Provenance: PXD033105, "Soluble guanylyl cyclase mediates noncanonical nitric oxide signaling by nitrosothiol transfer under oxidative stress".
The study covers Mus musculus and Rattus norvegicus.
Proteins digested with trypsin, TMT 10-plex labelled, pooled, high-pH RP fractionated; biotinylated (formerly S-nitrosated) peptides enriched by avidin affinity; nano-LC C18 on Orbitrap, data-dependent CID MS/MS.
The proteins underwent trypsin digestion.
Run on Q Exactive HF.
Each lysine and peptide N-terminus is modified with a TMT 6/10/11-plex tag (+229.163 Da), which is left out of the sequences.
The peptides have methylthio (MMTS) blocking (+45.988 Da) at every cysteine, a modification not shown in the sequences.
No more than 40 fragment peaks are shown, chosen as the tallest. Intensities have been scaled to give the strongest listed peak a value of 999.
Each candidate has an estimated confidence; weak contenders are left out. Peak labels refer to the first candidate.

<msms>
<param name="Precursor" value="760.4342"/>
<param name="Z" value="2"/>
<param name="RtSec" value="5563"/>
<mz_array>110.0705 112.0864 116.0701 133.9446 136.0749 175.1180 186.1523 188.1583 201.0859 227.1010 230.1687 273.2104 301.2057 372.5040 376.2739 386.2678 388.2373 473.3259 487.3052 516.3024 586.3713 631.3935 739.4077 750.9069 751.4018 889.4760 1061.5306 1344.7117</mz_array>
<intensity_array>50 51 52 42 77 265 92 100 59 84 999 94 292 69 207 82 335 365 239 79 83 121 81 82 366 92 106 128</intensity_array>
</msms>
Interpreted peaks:
230.1687  tag ion
273.2104  a1
301.2057  b1
376.2739  y1
388.2373  b2
473.3259  y2
487.3052  b3
586.3713  b4
631.3935  y4
889.4760  b7
Proposed sequence: ASVVSTDGTPK
Certainty: confident, 99%
Calculated monoisotopic mass: 1518.8659 Da
Mass error: -7.9 ppm
Intensity explained: 60%
Backbone bonds with an ion: 7 of 10
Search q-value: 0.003
Observed mass: 1518.854 Da
Order not shown by the fragments: S5-D7, G8-T9